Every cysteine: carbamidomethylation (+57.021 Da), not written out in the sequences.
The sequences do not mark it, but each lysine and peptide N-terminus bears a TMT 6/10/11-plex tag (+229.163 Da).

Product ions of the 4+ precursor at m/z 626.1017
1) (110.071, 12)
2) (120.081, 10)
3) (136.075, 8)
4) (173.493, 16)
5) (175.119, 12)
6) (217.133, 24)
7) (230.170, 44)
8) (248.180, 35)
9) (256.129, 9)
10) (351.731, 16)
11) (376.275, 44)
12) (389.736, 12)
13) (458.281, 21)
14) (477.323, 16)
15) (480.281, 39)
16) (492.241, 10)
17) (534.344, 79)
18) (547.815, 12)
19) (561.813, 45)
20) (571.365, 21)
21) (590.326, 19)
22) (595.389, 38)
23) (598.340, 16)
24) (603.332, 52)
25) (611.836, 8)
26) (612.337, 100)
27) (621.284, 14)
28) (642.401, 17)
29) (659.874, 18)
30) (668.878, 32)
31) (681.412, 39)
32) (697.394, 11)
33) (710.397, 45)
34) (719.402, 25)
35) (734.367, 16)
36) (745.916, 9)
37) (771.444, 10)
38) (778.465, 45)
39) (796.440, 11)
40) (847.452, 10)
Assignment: KDAGEYTITATNPFGTK [confident]
Modified residues: only the fixed ones
Formula: C104[13C]12H184N23[15N]3O34
Calculated monoisotopic mass: 2500.3782 Da
Mass error: -0.2 ppm
Bonds covered: 11 of 16
Identified fragments:
612.337 → b7(2+)
534.344 → y3
603.332 → b7-H2O(2+)
710.397 → b9-H2O(2+)
778.465 → y5
561.813 → b6(2+)
230.170 → whole tag
376.275 → y1
480.281 → b5(2+)
681.412 → y4
668.878 → b8(2+)
719.402 → b9(2+)
659.874 → b8-H2O(2+)
477.323 → y2
351.731 → b2(2+)
389.736 → y5(2+)
796.440 → b11-H2O(2+)
120.081 → F immonium
745.916 → b10-H2O(2+)
136.075 → Y immonium

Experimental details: Origin (species): Sus scrofa domesticus. Sample details: strain: Large White; material: myocardial tissue. Protease for the digest: trypsin. The mass spectrometer used was Orbitrap Fusion, with HCD as the fragmentation method.